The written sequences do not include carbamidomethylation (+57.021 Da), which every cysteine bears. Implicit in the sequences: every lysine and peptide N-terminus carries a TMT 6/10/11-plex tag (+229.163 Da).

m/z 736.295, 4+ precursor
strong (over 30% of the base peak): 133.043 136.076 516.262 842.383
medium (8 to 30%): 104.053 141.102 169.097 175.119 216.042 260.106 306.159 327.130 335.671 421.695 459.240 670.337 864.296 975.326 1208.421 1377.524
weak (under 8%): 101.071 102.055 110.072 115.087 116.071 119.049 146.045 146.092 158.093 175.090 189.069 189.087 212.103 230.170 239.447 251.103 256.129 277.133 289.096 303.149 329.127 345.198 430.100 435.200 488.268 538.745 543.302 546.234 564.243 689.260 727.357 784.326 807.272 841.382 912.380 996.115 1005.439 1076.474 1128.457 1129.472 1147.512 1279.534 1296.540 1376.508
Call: DGGGPGGDYAAMGACPASEQGY(ph)EEMR
Conf.: 99%
Modifications: phosphorylation on Y22 | Chemical formula: C114[13C]4H178N32[15N]O47PS3 | Calculated mass: 2941.1557 Da | Intensity explained: 84% | Cleavages seen: 17 of 25 | Protein: Receptor tyrosine-protein kinase erbB-3 (ERBB3, P21860) | Organism: Homo sapiens | Precursor neutral mass: 2941.151 Da
Annotation:
- 101.071: imm(Q)
- 102.055: imm(E)
- 104.053: imm(M)
- 133.043: imm(C(cam))
- 136.076: imm(Y)
- 141.102: int. PA-CO
- 158.093: y1-NH3
- 169.097: int. PA
- 175.119: y1
- 189.069: int. MG
- 212.103: int. GGP
- 216.042: imm(Y(ph))
- 230.170: whole tag
- 256.129: int. PAS
- 260.106: int. AMG
- 289.096: int. GAC
- 306.159: y2
- 327.130: int. PGGD
- 329.127: int. ACP
- 345.198: b1
- 430.100: int. GY(ph)E
- 435.200: y3
- 459.240: b3
- 488.268: a4
- 516.262: b4
- 546.234: y4-H2O
- 564.243: y4
- 670.337: b6
- 727.357: b7
- 807.272: y5
- 842.383: b8
- 864.296: y6
- 975.326: y7-NH3
- 1005.439: b9
- 1076.474: b10
- 1147.512: b11
- 1208.421: y9
- 1376.508: y11

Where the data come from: Biological source: Homo sapiens. The study examines tyrosine kinase signaling networks downstream of HER2 inhibition in HER2-positive breast cancer cells, using a HER2-targeting DARPin, to look for a common adaptive response program. Phosphotyrosine peptides were enriched and quantified label-free by LC-MS. Sample details: material: epithelial cells; health: HER2-positive breast cancer; extract: phosphotyrosine immunoprecipitation and IMAC phosphopeptide enrichment. Peptides were produced with trypsin as the protease. Instrument and fragmentation method: Q Exactive, HCD.